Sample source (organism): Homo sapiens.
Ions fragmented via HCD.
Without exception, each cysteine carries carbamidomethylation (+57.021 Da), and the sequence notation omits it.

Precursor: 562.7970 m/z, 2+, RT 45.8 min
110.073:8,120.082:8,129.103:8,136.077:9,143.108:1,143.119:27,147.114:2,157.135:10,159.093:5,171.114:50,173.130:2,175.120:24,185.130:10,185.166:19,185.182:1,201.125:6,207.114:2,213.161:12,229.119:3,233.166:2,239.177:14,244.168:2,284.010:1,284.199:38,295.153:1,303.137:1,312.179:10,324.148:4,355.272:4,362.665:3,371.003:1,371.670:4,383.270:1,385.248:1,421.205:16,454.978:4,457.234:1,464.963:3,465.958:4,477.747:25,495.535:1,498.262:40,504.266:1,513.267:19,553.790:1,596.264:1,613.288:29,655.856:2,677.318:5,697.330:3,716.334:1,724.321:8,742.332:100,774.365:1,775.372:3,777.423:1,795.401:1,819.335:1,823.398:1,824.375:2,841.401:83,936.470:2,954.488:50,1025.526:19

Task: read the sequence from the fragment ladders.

A neutral mass of 1123.579 Da follows from the precursor at m/z 562.7970 with charge 2+.

With water plus a proton (19.018) as the starting point, the y ladder from the C-terminus reads:
y1 175.120: +156.102 = R
y2 312.179: +137.059 = H
y3 498.262: +186.083 = W
y4 613.288: +115.026 = D
y5 742.332: +129.044 = E
y6 841.401: +99.069 = V
y7 954.488: +113.087 = L/I
y8 1025.526: +71.038 = A
Final y -> MH+: 99.06 = V

b series from the N-terminal end, starting value H+ (1.007):
b2 171.114: +170.107 = perhaps A + V, or G + L/I (order unknown)
b3 284.199: +113.085 = L/I
b4 383.270: +99.071 = V

VALVEDWHR, calculated mass 1123.577 Da, is the peptide that was matched. Note that the steps do not separate L from I.

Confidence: 0.99
Fragment assignments:
  175.120 y1
  312.179 y2
  498.262 y3
  613.288 y4
  742.332 y5
  371.670 y5(2+)
  841.401 y6
  421.205 y6(2+)
  954.488 y7
  477.747 y7(2+)
  1025.526 y8
  513.267 y8(2+)
  171.114 b2
  284.199 b3
  383.270 b4
  295.153 y2-17
  596.264 y4-17
  724.321 y5-18
  362.665 y5-18(2+)
  823.398 y6-18
  824.375 y6-17
  936.470 y7-18
  504.266 y8-18(2+)
  143.119 a2
  355.272 a4
  553.790 parent-18(2+)
  157.135 AL-28 internal
  185.130 AL internal
  185.166 LV-28 internal
  201.125 VE-28 internal
  213.161 LV internal
  229.119 VE internal
  324.148 WH internal
  457.234 LVED internal
  110.073 imm H
  159.093 imm W